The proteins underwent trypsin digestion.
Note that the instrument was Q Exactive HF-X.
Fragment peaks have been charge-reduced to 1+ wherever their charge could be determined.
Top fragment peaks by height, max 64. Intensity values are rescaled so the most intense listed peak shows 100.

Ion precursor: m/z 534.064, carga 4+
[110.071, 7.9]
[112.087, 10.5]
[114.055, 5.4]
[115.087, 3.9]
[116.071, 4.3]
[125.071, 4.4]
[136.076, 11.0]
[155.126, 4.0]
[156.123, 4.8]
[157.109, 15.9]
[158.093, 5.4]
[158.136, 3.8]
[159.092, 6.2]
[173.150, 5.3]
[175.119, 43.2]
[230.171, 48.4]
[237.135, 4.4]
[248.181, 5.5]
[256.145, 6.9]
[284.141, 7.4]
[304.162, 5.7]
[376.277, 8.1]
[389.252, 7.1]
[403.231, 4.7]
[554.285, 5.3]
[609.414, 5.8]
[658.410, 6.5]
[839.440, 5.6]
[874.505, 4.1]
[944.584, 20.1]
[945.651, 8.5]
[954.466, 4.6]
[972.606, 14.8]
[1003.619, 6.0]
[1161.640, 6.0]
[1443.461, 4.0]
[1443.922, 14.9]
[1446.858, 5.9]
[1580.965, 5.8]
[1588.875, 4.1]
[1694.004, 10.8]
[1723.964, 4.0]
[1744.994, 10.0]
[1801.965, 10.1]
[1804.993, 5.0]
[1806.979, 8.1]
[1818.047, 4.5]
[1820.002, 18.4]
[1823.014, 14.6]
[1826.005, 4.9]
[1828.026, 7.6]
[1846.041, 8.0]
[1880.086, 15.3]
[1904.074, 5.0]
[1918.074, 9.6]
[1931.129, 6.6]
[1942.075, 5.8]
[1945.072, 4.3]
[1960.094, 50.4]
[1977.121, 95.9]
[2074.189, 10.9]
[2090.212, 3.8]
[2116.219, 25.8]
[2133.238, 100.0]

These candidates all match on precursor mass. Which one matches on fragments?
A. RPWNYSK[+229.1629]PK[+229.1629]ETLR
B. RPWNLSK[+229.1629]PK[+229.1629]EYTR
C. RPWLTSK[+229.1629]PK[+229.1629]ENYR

Answer: A
Matched b and y fragment ions: 10 for A, 5 for B and 4 for C.

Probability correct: 99%
Fragment annotation:
| m/z | ion |
|---|---|
| 175.119 | y1+ |
| 389.252 | y3+ |
| 972.606 | y6+ |
| 1694.004 | y10+ |
| 1880.086 | y11+ |
| 1977.121 | y12+ |
| 554.285 | b4+ |
| 1161.640 | b7+ |
| 1744.994 | b10+ |
| 1846.041 | b11+ |
| 157.109 | y1-H2O+ |
| 158.093 | y1-NH3+ |
| 1960.094 | y12-NH3+ |
| 237.135 | b2-NH3+ |
| 1828.026 | b11-H2O+ |
| 1818.047 | a11+ |
| 2133.238 | parent+ |
| 112.087 | immonium R-NH3 |
| 136.076 | immonium Y |
| 159.092 | immonium W |
| 230.171 | intact tag |